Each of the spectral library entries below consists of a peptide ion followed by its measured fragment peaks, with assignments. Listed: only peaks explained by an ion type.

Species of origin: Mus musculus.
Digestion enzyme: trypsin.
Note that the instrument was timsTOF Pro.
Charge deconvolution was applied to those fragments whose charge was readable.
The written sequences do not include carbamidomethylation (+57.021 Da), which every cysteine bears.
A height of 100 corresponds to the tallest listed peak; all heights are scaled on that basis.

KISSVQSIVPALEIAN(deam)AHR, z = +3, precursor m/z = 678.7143
383.215 36 y3
411.226 12 PALE internal
413.244 8 b8-H2O++
413.731 8 b8-NH3++
498.245 22 y4
515.310 6 b5
520.307 8 b10++
546.802 9 y10++
555.829 9 b11++
569.277 77 y5
612.366 6 b12++
643.369 16 b6
673.045 5 prec-NH3+++
682.362 44 y6
712.398 20 b7-H2O
730.405 45 b7
811.404 56 y7
825.483 24 b8-H2O
843.488 56 b8
844.968 6 y16-NH3++
924.488 47 y8
924.540 16 b9-H2O
942.560 81 b9
995.529 10 y9
1092.583 100 y10
Assignment confidence: near certain